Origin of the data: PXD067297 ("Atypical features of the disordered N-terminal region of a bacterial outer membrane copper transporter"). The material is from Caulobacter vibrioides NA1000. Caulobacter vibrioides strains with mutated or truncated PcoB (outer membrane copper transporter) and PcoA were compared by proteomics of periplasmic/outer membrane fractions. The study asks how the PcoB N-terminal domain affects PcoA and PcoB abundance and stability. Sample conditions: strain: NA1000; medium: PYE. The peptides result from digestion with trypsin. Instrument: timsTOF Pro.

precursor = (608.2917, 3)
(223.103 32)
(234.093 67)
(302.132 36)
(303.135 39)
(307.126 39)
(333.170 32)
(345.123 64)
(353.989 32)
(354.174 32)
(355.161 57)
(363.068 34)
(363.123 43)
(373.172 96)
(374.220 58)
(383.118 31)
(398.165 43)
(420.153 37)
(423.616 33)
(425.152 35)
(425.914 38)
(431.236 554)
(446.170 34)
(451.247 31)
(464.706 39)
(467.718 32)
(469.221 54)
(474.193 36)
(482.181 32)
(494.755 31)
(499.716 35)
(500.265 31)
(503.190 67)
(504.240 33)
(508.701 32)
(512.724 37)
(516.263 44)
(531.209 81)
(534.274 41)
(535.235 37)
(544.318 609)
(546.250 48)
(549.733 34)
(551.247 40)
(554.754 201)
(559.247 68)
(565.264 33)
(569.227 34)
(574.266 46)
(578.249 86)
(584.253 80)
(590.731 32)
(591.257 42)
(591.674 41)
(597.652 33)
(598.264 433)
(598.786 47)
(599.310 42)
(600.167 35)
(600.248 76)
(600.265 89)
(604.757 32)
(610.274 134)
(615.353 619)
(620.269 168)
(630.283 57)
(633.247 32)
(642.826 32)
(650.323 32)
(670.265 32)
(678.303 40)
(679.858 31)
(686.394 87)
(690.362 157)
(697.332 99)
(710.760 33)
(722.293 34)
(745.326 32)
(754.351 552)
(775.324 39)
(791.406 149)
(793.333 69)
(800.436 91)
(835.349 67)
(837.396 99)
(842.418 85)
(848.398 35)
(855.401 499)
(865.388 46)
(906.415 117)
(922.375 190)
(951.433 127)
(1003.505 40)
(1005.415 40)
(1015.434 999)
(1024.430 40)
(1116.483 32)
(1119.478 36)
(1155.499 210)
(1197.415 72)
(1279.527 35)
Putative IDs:
1) VDSYGGVDETNAAIGQAR (99%)
Calculated monoisotopic mass: 1821.8493 Da; Error: +2.2 ppm; Matched intensity: 26%; Backbone bonds with an ion: 10 of 17; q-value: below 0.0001; Organism: Caulobacter vibrioides; Order taken from the database: V1-S3, Y4-V7, Q16-R18
Explained peaks: b3 = 302.132 | y3 = 374.220 | y4 = 431.236 | y9++ = 451.247 | y5 = 544.318 | y6 = 615.353 | b7 = 678.303 | y7 = 686.394 | b8-H2O = 775.324 | b8 = 793.333 | y8 = 800.436 | b9 = 922.375 | b10-H2O = 1005.415 | b11-H2O = 1119.478 | b13 = 1279.527
Looks chimeric with: TTC(cam)TGVEM(ox)FR (2+), giving y3 = 469.221 | y4 = 598.264 | b6 = 620.269 | y5 = 697.332 | y6 = 754.351 | y7 = 855.401 | y8 = 1015.434 | y9 = 1116.483